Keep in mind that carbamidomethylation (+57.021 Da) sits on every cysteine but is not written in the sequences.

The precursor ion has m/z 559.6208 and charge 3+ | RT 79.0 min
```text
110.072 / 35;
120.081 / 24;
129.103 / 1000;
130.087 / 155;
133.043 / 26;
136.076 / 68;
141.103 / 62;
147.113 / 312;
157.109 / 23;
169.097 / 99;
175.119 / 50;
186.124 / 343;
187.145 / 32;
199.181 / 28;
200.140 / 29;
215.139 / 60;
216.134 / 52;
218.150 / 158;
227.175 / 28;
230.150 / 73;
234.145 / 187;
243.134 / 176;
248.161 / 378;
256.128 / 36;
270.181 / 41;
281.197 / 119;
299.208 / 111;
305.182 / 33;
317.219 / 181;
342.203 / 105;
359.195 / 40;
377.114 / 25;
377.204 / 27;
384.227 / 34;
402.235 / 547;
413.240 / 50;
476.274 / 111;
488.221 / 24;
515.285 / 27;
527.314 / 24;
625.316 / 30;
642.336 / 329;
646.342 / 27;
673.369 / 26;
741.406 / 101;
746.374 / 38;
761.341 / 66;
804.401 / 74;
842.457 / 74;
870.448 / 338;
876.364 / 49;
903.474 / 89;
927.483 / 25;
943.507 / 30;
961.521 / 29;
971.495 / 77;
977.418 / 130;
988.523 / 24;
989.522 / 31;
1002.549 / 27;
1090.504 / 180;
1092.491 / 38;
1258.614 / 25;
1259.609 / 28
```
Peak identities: 147.113 = y1 +K | 234.145 = y2 +S | 305.182 = y3 +A | 402.235 = y4 +P | 673.369 = y6 +RD | 804.401 = y7 +M | 903.474 = y8 +V | 1002.549 = y9 +V | 746.374 = y13^2 | 186.124 = b2 +GK | 299.208 = b3 +L | 515.285 = b5 +TD | 129.103 = y1-18 | 130.087 = y1-17 | 216.134 = y2-18 | 384.227 = y4-18 | 169.097 = b2-17 | 281.197 = b3-18 | 141.103 = b3-18^2 | 256.128 = int PAS | 377.114 = int TDC | 133.043 = imm(C(cam))
Proposed peptide: GKLTDCVVMRDPASK
Certainty: 99%
Formula: C69H121N21O23S2 | Calculated mass: 1675.8386 Da | Precursor error: +1.2 ppm | Explained intensity: 50% | Observed mass: 1675.841 Da | Order taken from the database: G1-K2, T4-D5, R10-D11

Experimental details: Organism of origin: Homo sapiens. Conditions of this sample: strain: HEK293T; material: cells; method: Q Exactive, data-dependent MS/MS. Fragmentation used: HCD.